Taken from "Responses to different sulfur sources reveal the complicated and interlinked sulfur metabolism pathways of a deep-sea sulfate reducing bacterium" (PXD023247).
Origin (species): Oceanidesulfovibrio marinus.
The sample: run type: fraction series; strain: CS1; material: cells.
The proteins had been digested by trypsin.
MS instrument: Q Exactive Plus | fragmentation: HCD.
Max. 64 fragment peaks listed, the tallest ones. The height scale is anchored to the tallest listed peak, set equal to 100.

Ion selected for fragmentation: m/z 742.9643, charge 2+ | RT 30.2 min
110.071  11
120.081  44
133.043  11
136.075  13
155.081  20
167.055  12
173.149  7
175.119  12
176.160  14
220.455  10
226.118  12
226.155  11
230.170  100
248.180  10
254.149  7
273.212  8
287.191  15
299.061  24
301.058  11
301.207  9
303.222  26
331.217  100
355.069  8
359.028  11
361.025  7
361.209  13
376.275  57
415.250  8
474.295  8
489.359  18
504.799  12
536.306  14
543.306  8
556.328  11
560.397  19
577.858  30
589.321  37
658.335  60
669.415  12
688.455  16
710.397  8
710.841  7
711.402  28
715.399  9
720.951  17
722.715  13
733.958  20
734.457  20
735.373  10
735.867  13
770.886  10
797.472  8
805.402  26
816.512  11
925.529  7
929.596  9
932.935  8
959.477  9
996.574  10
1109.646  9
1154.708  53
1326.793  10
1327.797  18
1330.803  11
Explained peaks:
376.275  y1 +K[+229.1629]
489.359  y2 +I
560.397  y3 +A
688.455  y4 +Q
816.512  y5 +Q
929.596  y6 +L
1154.708  y8 +PQ
577.858  y8²⁺
331.217  b1 +[+229.1629]-T
556.328  b3 +PQ
669.415  b4 +L
797.472  b5 +Q
925.529  b6 +Q
996.574  b7 +A
1109.646  b8 +I
303.222  a1
733.958  precursor-H2O²⁺
230.170  intact tag
734.457  precursor-H2O²⁺+i
Candidate peptides: {"[+229.1629]-TPQLQQAIK[+229.1629]": "99%"}
Modified residues: a TMT 6/10/11-plex tag on the N-terminus and a TMT 6/10/11-plex tag on K9 | Intensity explained: 46% | Source protein: RNA polymerase factor sigma-54 (rpoN, A0A6P1ZBH7)